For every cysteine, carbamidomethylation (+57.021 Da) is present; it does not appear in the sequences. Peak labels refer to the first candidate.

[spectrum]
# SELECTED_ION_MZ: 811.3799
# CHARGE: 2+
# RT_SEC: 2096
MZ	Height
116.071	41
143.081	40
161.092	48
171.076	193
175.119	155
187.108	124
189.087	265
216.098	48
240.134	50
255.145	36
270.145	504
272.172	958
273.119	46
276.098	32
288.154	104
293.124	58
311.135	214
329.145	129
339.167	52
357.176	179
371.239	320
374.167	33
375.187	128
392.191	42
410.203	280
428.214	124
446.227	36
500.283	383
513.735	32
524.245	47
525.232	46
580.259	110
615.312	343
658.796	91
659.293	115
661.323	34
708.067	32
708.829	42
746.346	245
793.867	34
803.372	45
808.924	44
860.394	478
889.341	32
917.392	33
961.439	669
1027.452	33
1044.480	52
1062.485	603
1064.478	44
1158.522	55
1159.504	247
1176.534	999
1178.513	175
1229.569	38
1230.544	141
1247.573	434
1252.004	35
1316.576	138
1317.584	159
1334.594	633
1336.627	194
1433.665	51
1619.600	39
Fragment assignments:
y1 175.119
y2 272.172
y3 371.239
y4 500.283
y5 615.312
y6 746.346
y7 860.394
y8 961.439
y9 1062.485
y10 1176.534
y11 1247.573
y12 1334.594
y13 1433.665
b2 189.087
b3 288.154
b4 375.187
b5 446.227
b7 661.323
y2-17 255.145
y9-18 1044.480
y10-18 1158.522
y10-17 1159.504
y10-17^2+ 580.259
y11-18 1229.569
y11-17 1230.544
y12-18 1316.576
y12-17 1317.584
y12-18^2+ 658.796
y12-17^2+ 659.293
y13-17^2+ 708.829
b2-18 171.076
b3-18 270.145
b4-18 357.176
b5-18 428.214
a2 161.092
int. VS 187.108
int. NT 216.098
int. SAN 273.119
int. SANT 374.167
Call: STVSANTTNMDEVPR
Confidence: 99%
Mods: none | Elemental formula: C64H108N20O27S | Calculated monoisotopic mass: 1620.7413 Da | Mass error: +2.4 ppm | Intensity explained: 84% | Bonds covered: 13 of 14 | Measured neutral mass: 1620.745 Da

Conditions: The biological material was derived from Homo sapiens. The spectra were recorded with HCD fragmentation.